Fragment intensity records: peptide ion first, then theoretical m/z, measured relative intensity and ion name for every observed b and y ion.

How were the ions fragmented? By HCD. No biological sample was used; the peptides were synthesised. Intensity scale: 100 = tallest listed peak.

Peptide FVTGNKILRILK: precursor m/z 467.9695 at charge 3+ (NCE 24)
147.113 : 1 y1+
247.144 : 10 b2+
260.197 : 1 y2+
348.192 : 1 b3+
378.279 : 1 y6++
442.326 : 1 y7++
499.348 : 1 y8++
515.314 : 1 b9++
527.858 : 5 y9++
529.382 : 1 y4+
571.856 : 1 b10++
578.382 : 100 y10++
627.916 : 15 y11++
642.466 : 1 y5+
647.351 : 1 b6+
755.550 : 1 y6+
883.645 : 1 y7+

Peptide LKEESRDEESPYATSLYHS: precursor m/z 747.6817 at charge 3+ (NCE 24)
242.186 : 26 b2+
243.109 : 25 y2+
371.229 : 7 b3+
406.172 : 10 y3+
429.719 : 9 b7++
494.241 : 6 b8++
500.271 : 4 b4+
519.256 : 4 y4+
519.748 : 74 y9++
558.762 : 20 b9++
563.264 : 18 y10++
602.278 : 60 b10++
606.288 : 16 y5+
650.804 : 20 b11++
707.336 : 33 y6+
732.336 : 30 b12++
767.855 : 39 b13++
778.373 : 30 y7+
818.378 : 13 b14++
827.871 : 2 y14++
858.432 : 2 b7+
861.894 : 6 b15++
871.387 : 16 y15++
918.437 : 11 b16++
935.908 : 16 y16++
941.436 : 15 y8+
987.474 : 2 b8+
999.968 : 27 b17++
1000.429 : 100 y17++
1038.489 : 28 y9+
1064.477 : 5 y18++
1116.517 : 10 b9+
1125.521 : 7 y10+
1203.549 : 31 b10+
1254.564 : 2 y11+
1383.606 : 3 y12+

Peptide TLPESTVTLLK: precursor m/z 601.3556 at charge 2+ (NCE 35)
147.113 : 42 y1+
215.139 : 32 b2+
260.197 : 35 y2+
373.281 : 11 y3+
474.329 : 7 y4+
494.290 : 100 y9++
728.383 : 6 b7+
761.477 : 32 y7+
890.519 : 18 y8+
987.572 : 29 y9+

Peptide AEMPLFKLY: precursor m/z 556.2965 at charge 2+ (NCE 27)
182.081 : 13 y1+
201.087 : 100 b2+
295.165 : 5 y2+
332.127 : 11 b3+
390.736 : 64 y6++
409.217 : 1 b7++
423.260 : 11 y3+
429.180 : 1 b4+
456.257 : 45 y7++
465.760 : 1 b8++
520.778 : 1 y8++
542.264 : 1 b5+
570.329 : 11 y4+
683.413 : 6 y5+
689.333 : 3 b6+
780.465 : 75 y6+
817.428 : 1 b7+
911.506 : 13 y7+
930.512 : 6 b8+
1040.548 : 1 y8+

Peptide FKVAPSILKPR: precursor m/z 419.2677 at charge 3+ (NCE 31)
175.119 : 9 y1+
257.179 : 1 y4++
272.168 : 17 b5++
272.172 : 17 y2+
276.171 : 8 b2+
313.721 : 2 y5++
315.684 : 2 b6++
357.237 : 6 y6++
375.239 : 4 b3+
400.267 : 15 y3+
405.763 : 100 y7++
441.282 : 28 y8++
446.276 : 3 b4+
490.816 : 18 y9++
513.351 : 30 y4+
554.864 : 10 y10++
626.435 : 8 y5+
630.361 : 6 b6+
713.467 : 12 y6+
743.445 : 2 b7+
810.520 : 18 y7+
881.557 : 4 y8+
980.625 : 1 y9+

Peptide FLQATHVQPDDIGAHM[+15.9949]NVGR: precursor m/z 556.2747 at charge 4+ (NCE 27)
175.119 : 3 y1+
232.140 : 4 y2+
261.160 : 23 b2+
365.177 : 6 y6++
389.218 : 4 b3+
400.695 : 2 y7++
429.206 : 4 y8++
433.203 : 3 y12+++
445.252 : 2 y4+
463.248 : 3 b8++
485.748 : 22 y9++
511.775 : 1 b9++
543.261 : 5 y10++
544.271 : 2 b15+++
554.599 : 7 y15+++
588.281 : 11 y16+++
592.287 : 4 y5+
593.282 : 1 b16+++
600.775 : 2 y11++
611.960 : 31 y17+++
626.801 : 1 b11++
649.301 : 100 y12++
654.646 : 96 y18+++
692.341 : 34 y19+++
713.331 : 5 y13++
729.346 : 2 y6+
762.865 : 4 y14++
831.394 : 3 y15++
857.405 : 3 y8+
881.918 : 1 y16++
925.489 : 1 b8+

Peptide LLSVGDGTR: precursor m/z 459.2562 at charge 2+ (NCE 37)
175.119 : 25 y1+
227.175 : 23 b2+
276.167 : 2 y2+
314.207 : 4 b3+
333.188 : 75 y3+
448.215 : 5 y4+
505.237 : 43 y5+
604.305 : 19 y6+
691.337 : 100 y7+
804.421 : 12 y8+

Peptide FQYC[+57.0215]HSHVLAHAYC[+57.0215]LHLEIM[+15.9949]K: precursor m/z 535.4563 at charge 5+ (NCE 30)
147.113 : 100 y1+
276.134 : 89 b2+
294.148 : 37 y2+
393.713 : 19 y6++
407.232 : 39 y3+
477.569 : 17 y11+++
530.270 : 12 y8++
611.802 : 48 y9++
622.287 : 16 b10++
646.662 : 21 y16+++
647.320 : 74 y10++
649.359 : 51 y5+
692.349 : 54 y17+++
715.850 : 81 y11++
751.368 : 47 y12++
786.418 : 41 y6+
807.910 : 42 y13++